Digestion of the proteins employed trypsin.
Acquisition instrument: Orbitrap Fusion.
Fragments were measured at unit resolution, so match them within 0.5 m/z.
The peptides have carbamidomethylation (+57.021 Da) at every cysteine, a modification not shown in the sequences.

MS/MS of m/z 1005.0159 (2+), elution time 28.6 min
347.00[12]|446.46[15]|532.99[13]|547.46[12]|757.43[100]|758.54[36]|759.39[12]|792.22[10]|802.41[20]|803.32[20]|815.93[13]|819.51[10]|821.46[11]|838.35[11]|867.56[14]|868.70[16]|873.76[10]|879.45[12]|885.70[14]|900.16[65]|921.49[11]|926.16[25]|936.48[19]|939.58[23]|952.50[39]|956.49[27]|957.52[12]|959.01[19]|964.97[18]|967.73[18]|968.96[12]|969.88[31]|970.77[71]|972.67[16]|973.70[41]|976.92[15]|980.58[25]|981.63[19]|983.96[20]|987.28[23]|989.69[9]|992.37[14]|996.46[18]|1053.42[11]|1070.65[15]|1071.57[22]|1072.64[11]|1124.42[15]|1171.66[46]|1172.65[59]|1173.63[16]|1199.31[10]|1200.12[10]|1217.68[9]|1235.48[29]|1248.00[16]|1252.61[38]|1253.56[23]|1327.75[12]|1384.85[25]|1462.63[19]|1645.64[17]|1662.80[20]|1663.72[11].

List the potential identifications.
* YSTSGEGGVTNAQPLTVSLK | firm

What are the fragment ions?
y3 (347.00) | y4 (446.46) | y5 (547.46) | y7 (757.43) | y7 isotope (758.54) | b9 (838.35) | y8-H2O (867.56) | y8 (885.70) | b10-H2O (921.49) | y9-NH3 or b10 (939.58) | y9 (956.49) | y9 isotope (957.52) | b11 (1053.42) | y10 (1070.65) | b12 (1124.42) | y11 (1171.66) | b13-NH3 (1235.48) | b13 (1252.61) | b13 isotope (1253.56) | y13 (1327.75) | y14 (1384.85) | b15 (1462.63) | b17-NH3 (1645.64) | b17 (1662.80) | b17 isotope (1663.72)